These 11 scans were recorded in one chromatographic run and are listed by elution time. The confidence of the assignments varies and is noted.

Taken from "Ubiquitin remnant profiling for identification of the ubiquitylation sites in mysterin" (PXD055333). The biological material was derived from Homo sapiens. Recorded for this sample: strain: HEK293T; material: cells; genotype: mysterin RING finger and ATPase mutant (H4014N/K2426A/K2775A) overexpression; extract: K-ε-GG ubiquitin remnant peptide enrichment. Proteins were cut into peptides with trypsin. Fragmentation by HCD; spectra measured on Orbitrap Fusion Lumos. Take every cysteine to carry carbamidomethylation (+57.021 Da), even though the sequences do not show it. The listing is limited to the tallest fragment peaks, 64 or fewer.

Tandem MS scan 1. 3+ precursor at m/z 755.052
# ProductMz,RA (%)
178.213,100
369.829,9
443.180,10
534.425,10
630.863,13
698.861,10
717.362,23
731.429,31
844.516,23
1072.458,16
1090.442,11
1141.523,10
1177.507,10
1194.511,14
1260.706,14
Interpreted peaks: 443.180 b7-NH3²⁺ | 630.863 y10²⁺ | 731.429 y6 | 844.516 y7 | 1072.458 b9-H2O | 1177.507 b10 | 1260.706 y10
Leading candidate: EREEQETTSSK[+114.0429]ITELQLK, 0.60; another sequence or form, 0.40
Neutral mass: 2262.134 Da

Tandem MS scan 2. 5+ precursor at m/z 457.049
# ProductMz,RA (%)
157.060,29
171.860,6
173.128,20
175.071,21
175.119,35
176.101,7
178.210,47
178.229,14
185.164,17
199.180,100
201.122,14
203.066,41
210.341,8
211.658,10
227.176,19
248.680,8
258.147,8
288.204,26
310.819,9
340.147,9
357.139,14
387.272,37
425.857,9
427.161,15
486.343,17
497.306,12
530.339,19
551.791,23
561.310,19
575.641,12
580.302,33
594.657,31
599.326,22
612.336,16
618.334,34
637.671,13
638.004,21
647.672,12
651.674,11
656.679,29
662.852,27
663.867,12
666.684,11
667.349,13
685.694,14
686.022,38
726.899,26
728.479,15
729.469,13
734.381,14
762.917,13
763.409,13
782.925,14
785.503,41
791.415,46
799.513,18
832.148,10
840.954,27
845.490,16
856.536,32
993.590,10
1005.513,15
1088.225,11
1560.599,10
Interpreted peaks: 173.128 int LS-CO | 175.071 int SD-CO | 175.119 y1 | 199.180 a2 | 201.122 int LS | 203.066 int SD | 227.176 b2 | 258.147 int EK | 288.204 y2 | 387.272 y3 | 486.343 y4 | 497.306 y8²⁺ | 594.657 y15³⁺ | 618.334 y16³⁺ | 656.679 y17³⁺ | 662.852 y11²⁺ | 685.694 y18³⁺ | 726.899 y12²⁺ | 728.479 y5 | 785.503 y6 | 791.415 y13²⁺ | 840.954 y14²⁺ | 856.536 y7 | 993.590 y8
Leading candidate: LLSDATVEKDESHAGK[+114.0429]VVLR, 0.99
Mods: a diglycine remnant of ubiquitin on K16; Intensity explained: 52%; Backbone bonds with an ion: 16 of 19; Species: Homo sapiens; Neutral mass: 2280.209 Da; Order taken from the database: D10-S12

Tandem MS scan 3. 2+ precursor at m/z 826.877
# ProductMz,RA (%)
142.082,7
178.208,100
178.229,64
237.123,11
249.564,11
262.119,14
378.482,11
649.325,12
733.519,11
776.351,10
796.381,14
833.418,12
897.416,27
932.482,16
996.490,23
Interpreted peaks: 237.123 a2 | 649.325 y4 | 796.381 y5 | 833.418 y6-CH4SO | 897.416 y6 | 932.482 y7-CH4SO | 996.490 y7
Leading candidate: YTFNMVTM[+15.9949]MK[+114.0429]EK, 0.50; YTFNMVTMM[+15.9949]K[+114.0429]EK, 0.35; YTFNMVTM[+15.9949]MKEK[+114.0429], 0.05
The fragments leave the site open.
Species: Homo sapiens; Neutral mass: 1651.739 Da

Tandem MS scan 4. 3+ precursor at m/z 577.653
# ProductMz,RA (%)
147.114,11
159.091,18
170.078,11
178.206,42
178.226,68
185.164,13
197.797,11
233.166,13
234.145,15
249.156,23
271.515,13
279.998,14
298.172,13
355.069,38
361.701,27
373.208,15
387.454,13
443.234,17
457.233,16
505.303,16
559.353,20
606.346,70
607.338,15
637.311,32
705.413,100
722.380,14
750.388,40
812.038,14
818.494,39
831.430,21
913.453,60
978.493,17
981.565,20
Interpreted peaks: 147.114 y1 | 234.145 y2 | 373.208 int TSLA | 457.233 b7²⁺ | 505.303 y5 | 606.346 y6 | 637.311 b5 | 705.413 y7 | 750.388 b6 | 818.494 y8 | 913.453 b7 | 981.565 y9
Leading candidate: HK[+114.0429]DAAIYLVTSLASK, 0.99
Mods: a diglycine remnant of ubiquitin on K2; Intensity explained: 50%; Backbone bonds with an ion: 8 of 14; Species: Homo sapiens; Neutral mass: 1729.937 Da; Order taken from the database: H1-A5, S11-A13

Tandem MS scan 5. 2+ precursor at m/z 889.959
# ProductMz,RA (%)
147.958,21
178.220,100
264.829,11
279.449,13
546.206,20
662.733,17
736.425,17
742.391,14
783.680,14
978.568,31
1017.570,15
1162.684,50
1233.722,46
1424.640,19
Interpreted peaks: 736.425 y6 | 978.568 y7 | 1162.684 y9 | 1233.722 y10
Leading candidate: MDNNAAAIK[+114.0429]ALELYK, 0.90
Mods: a diglycine remnant of ubiquitin on K9; Intensity explained: 37%; Backbone bonds with an ion: 4 of 14; Species: Homo sapiens; Neutral mass: 1777.903 Da; Order taken from the database: M1-A5, A7-I8, A10-K15

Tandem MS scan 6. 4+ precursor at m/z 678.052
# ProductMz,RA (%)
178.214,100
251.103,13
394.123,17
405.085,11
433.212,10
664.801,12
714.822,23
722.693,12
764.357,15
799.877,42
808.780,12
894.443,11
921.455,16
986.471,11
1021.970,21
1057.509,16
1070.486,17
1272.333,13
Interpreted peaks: 251.103 a2 | 394.123 b3 | 433.212 y3 | 714.822 y12²⁺ | 764.357 y13²⁺ | 799.877 y14²⁺ | 986.471 y16²⁺ | 1021.970 y17²⁺ | 1057.509 y18²⁺ | 1070.486 y9
Leading candidate: YDDMAAAMK[+114.0429]AVTEQGHELSNEER, 0.90
Mods: a diglycine remnant of ubiquitin on K9; Intensity explained: 50%; Backbone bonds with an ion: 9 of 22; Species: Homo sapiens; Neutral mass: 2708.179 Da; Order taken from the database: Y1-D3, M4-A5, M8-K9, T12-Q14, G15-N20, E21-R23

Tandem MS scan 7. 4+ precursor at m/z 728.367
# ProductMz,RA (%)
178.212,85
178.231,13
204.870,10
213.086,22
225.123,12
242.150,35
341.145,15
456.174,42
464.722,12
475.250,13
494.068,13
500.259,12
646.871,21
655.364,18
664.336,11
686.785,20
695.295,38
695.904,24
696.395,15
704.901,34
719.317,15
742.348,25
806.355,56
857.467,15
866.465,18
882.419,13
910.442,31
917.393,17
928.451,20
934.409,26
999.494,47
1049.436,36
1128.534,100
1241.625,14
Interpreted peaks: 225.123 b2-NH3 | 242.150 b2 | 341.145 int PDQ | 456.174 int PDQD | 475.250 y4 | 655.364 b10²⁺ | 686.785 y12-NH3²⁺ | 695.295 y12²⁺ | 695.904 b11-H2O²⁺ | 696.395 b11-NH3²⁺ | 704.901 b11²⁺ | 719.317 y6 | 806.355 y7 | 917.393 y8-NH3 | 934.409 y8 | 1049.436 y9
Leading candidate: LQFK[+114.0429]DHIVLTVLPDQDQSDEAQEK, 0.90
Mods: a diglycine remnant of ubiquitin on K4; Intensity explained: 46%; Backbone bonds with an ion: 9 of 23; Species: Homo sapiens; Neutral mass: 2909.439 Da; Order taken from the database: L1-Q2, F3-T10, P13-Q15, D19-E20, A21-K24

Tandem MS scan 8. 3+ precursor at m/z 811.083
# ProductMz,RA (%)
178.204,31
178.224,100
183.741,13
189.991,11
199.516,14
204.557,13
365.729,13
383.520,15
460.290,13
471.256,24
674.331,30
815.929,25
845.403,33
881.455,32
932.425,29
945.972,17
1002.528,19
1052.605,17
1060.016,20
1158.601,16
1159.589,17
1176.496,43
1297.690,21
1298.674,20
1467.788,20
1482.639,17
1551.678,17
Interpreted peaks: 815.929 y12²⁺ | 881.455 y13²⁺ | 945.972 y14²⁺ | 1002.528 y15²⁺ | 1060.016 y16²⁺ | 1159.589 y18²⁺ | 1297.690 y9 | 1467.788 y11
Leading candidate: IAQDLEMYGINYFEIKNK[+114.0429]K, 0.30; IAQDLEMYGINYFEIKNKK[+114.0429], 0.30; IAQDLEMYGINYFEIK[+114.0429]NKK, 0.30
The fragments leave the site open.
Species: Homo sapiens; Neutral mass: 2430.227 Da

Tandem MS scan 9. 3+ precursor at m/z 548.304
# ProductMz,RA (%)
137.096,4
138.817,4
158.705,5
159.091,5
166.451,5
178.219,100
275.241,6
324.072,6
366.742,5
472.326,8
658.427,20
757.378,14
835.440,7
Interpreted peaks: 472.326 y4 | 658.427 y6 | 757.378 b6
Leading candidate: TK[+114.0429]NALDPMSVLLAR, 0.60; another sequence or form, 0.40
Neutral mass: 1641.890 Da

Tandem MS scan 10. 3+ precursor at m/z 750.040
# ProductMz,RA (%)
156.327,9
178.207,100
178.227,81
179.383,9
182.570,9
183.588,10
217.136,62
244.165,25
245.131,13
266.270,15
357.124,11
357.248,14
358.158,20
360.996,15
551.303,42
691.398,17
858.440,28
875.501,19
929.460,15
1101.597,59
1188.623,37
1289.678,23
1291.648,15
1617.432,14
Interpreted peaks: 217.136 a2 | 244.165 y2 | 245.131 b2 | 357.248 y3 | 358.158 int LED | 551.303 y8²⁺ | 858.440 int PEEFK[+114.0429]L | 875.501 y6 | 929.460 y15-NH3²⁺ | 1101.597 y8 | 1188.623 y9 | 1289.678 y10
Leading candidate: MLEDLEDLTSPEEFK[+114.0429]LPK, 0.90
Mods: a diglycine remnant of ubiquitin on K15; Intensity explained: 54%; Backbone bonds with an ion: 7 of 17; Species: Homo sapiens; Neutral mass: 2247.098 Da; Order taken from the database: M1-L2, E3-L8, P11-E12, E13-K15, P17-K18

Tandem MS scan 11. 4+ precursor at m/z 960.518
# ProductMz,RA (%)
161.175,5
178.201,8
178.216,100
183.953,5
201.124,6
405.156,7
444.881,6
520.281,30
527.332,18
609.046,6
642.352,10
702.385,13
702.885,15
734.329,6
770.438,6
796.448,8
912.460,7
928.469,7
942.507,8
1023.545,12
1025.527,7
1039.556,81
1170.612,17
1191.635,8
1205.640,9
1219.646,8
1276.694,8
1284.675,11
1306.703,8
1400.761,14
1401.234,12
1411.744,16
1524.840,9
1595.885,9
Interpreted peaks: 201.124 a2 | 520.281 y10²⁺ | 527.332 y5 | 642.352 y6 | 702.385 y14²⁺ | 702.885 y14²⁺ M+1 | 928.469 y20-H2O²⁺ | 942.507 y9 | 1023.545 b9 | 1039.556 y10 | 1170.612 b10 | 1191.635 y12-H2O | 1205.640 y24-H2O²⁺ | 1306.703 y13 | 1400.761 b26²⁺ | 1411.744 b12 | 1524.840 b13 | 1595.885 b14
Leading candidate: DLPALRDELFLQLAK[+114.0429]QTSGPAGPPGLPATQDPAALR, 0.90
Mods: a diglycine remnant of ubiquitin on K15; Intensity explained: 58%; Backbone bonds with an ion: 11 of 35; Species: Homo sapiens; Neutral mass: 3838.043 Da; Order taken from the database: D1-L9, L11-Q12, K15-G22, P24-L26, A28-Q30, P32-R36